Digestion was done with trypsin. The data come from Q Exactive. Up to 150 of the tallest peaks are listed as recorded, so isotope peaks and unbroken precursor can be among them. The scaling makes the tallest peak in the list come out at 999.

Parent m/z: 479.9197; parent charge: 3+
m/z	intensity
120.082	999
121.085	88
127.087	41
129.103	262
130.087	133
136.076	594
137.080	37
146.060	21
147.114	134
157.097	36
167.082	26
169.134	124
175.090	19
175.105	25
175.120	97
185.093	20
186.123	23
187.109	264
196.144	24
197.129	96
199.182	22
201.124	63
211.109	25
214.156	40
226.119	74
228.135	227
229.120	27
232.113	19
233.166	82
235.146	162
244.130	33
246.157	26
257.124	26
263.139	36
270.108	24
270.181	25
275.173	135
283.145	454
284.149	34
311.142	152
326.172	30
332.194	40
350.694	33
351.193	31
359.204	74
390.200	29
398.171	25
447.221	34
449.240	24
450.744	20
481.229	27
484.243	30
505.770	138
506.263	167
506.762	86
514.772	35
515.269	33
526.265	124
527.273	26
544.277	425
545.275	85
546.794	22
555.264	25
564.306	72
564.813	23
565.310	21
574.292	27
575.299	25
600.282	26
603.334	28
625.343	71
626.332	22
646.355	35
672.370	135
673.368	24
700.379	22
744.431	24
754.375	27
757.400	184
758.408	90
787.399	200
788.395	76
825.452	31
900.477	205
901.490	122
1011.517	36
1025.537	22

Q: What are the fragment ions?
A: 120.082 -> immonium F | 121.085 -> immonium F iso1 | 129.103 -> y1-H2O | 130.087 -> y1-NH3 | 136.076 -> immonium Y | 137.080 -> immonium Y iso1 | 147.114 -> y1 | 201.124 -> y2-NH3 | 228.135 -> internal VQ | 229.120 -> internal ID | 235.146 -> internal YV-CO | 244.130 -> internal DK | 263.139 -> internal YV | 270.108 -> internal PGD | 275.173 -> y3 | 283.145 -> a2 | 284.149 -> a2 iso1 | 311.142 -> b2 | 390.200 -> y4 | 398.171 -> internal PGDGA | 447.221 -> y5 | 450.744 -> y9^2 | 505.770 -> y10-H2O^2 | 506.263 -> y10-NH3^2 | 506.762 -> y10-NH3^2 iso1 | 514.772 -> y10^2 | 515.269 -> y10^2 iso1 | 526.265 -> y6-H2O | 527.273 -> y6-H2O iso1 | 544.277 -> y6 | 545.275 -> y6 iso1 | 564.306 -> y11^2 | 564.813 -> y11^2 iso1 | 565.310 -> y11^2 iso2 | 672.370 -> y7 | 673.368 -> y7 iso1 | 787.399 -> y8 | 900.477 -> y9 | 1011.517 -> y10-NH3

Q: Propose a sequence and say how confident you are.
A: FYVQIDKPGDGAK (99%)

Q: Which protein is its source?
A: Alpha-mannosidase At3g26720 (At3g26720, P94078), residues 838 to 850; it is shared, with other genes numbering 3.

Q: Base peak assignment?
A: It is immonium F at m/z 120.082: the immonium ion of phenylalanine.

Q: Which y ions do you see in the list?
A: y1, y3, y4, y5, y6, y7, y8, y9, y10 and y11.